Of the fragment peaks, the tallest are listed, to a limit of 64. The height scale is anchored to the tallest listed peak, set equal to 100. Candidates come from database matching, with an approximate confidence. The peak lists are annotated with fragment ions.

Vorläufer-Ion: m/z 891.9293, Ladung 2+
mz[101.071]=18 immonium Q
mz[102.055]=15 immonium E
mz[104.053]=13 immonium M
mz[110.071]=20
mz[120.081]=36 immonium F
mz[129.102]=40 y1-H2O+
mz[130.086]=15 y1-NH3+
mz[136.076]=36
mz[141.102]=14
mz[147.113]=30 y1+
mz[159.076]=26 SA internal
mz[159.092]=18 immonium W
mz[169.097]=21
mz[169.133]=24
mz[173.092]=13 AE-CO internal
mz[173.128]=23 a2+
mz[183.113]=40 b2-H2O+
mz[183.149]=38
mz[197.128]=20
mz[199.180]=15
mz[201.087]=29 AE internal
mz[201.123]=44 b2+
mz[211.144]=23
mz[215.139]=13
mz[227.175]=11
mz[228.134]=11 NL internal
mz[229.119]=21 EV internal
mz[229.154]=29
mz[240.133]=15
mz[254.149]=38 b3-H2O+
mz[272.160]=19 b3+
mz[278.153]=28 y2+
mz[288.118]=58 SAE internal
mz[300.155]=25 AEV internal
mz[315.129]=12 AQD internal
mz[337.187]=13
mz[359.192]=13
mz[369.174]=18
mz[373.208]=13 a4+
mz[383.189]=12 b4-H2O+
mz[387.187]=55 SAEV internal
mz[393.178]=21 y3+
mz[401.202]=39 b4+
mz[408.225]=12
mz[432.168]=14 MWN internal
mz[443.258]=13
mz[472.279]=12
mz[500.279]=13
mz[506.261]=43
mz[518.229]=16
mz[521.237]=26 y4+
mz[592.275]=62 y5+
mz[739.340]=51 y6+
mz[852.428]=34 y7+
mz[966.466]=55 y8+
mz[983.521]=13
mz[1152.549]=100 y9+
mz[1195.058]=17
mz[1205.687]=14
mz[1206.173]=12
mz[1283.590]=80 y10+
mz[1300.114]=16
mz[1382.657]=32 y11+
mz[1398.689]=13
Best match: ISAEVMWNLFAQDMK
Confidence: 99%
Mods: none
Chemical formula: C80H123N19O23S2
Calculated monoisotopic mass: 1781.8481 Da
Error: -2.3 ppm
Share of listed intensity explained: 69%
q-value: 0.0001
Source protein: Protein unc-13 homolog A (UNC13A, Q9UPW8)
Organism: Homo sapiens
Order taken from the database: I1-S2

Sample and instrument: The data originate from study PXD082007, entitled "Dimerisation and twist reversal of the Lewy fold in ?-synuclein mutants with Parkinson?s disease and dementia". Sample origin: Homo sapiens. The sample: material: brain; extract: sarkosyl-insoluble fraction; method: label-free LC-MS/MS, Q Exactive Plus. The proteins had been digested by trypsin. Fragmentation was done with HCD.